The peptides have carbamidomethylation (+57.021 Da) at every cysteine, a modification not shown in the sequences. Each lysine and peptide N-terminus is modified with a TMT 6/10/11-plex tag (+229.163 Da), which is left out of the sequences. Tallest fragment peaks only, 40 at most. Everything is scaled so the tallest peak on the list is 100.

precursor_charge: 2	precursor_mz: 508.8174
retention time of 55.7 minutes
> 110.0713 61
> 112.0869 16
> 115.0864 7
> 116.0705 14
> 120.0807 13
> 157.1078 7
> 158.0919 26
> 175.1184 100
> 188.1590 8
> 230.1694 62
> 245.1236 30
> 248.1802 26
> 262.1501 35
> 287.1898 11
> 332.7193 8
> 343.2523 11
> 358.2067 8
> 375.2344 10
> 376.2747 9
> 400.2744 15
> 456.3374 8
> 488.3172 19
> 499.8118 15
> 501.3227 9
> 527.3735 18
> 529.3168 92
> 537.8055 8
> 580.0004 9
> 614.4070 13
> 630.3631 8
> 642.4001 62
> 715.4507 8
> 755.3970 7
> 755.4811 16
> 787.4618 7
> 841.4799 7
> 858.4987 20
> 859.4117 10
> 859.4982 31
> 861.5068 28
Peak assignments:
175.1184 → y1
262.1501 → y2
375.2344 → y3
488.3172 → y4
287.1898 → b1
400.2744 → b2
529.3168 → b3
642.4001 → b4
755.4811 → b5
157.1078 → y1-H2O
158.0919 → y1-NH3
245.1236 → y2-NH3
358.2067 → y3-NH3
501.3227 → a3
614.4070 → a4
499.8118 → precursor-H2O 2+
112.0869 → Imm-R-NH3
230.1694 → whole tag
Top candidate: GLEIISR
Confidence: 95%
Other candidates: none found
Formula: C42[13C]4H82N11[15N]O13
Precursor error: -2.6 ppm
Bond coverage: 6 of 6
Order not fixed by the main ion series: none

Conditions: The biological material was derived from Mus musculus. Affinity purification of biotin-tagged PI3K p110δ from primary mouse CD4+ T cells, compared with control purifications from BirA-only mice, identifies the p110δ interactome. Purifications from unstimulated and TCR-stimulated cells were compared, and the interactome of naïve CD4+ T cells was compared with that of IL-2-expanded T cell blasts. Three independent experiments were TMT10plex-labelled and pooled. Sample details: material: CD4+ T cell blasts; extract: streptavidin affinity purification; mixed: p110δ-AviTag vs control pull-down, unstimulated vs TCR-stimulated. The protease used was trypsin. Instrument and fragmentation method: Q Exactive Plus, HCD.